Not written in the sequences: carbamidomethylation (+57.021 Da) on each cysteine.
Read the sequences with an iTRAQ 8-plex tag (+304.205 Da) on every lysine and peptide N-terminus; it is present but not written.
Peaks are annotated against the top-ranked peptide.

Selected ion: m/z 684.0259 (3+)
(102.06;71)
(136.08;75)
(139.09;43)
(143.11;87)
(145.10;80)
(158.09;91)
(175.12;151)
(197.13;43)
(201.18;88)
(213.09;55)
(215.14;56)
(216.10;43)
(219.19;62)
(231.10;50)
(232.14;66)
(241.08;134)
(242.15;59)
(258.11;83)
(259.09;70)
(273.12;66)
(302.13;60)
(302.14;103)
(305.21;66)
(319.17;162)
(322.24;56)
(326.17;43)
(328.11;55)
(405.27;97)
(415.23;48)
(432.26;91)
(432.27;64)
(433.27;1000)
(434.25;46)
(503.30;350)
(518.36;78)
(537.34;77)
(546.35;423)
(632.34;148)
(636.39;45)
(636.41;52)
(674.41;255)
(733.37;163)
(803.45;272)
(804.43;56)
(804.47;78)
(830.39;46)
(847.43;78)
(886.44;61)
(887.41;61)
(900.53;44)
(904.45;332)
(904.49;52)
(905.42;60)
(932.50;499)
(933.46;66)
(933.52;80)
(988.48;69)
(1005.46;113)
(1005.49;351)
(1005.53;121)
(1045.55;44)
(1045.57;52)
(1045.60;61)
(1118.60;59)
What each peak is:
y1+	175.12
y2+	232.14
y3+	319.17
y4+	432.26
y5+	503.30
y6+	632.34
y7+	733.37
y8+	847.43
y9+	904.45
y10+	1005.49
y11+	1118.60
b1+	433.27
b2+	546.35
b3+	674.41
b4+	803.45
b5+	932.50
b6+	1045.57
y1-NH3+	158.09
y3-NH3+	302.14
y4-NH3+	415.23
y8-NH3+	830.39
y9-H2O+	886.44
y9-NH3+	887.41
y10-NH3+	988.48
a1+	405.27
a2+	518.36
internal IT-H2O	197.13
internal TE-H2O	213.09
internal IT	215.14
internal NT	216.10
internal TE	231.10
internal EE-H2O	241.08
internal IQ	242.15
internal QE	258.11
internal EE	259.09
internal TGN	273.12
Peptide call: QIQEEITGNTEALSGR [99%]
Formula: C78[13C]7H144N25[15N]O32 | Calculated monoisotopic mass: 2049.0645 Da | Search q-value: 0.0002 | Species: Felis catus | Observed mass: 2049.056 Da | Order taken from the database: none

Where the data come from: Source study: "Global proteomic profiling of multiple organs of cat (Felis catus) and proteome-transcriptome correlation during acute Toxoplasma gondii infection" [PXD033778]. The sample was obtained from Felis catus. Sample conditions: time: 7 days post-infection. Proteins were subjected to digestion with trypsin. These spectra were measured on TripleTOF 5600.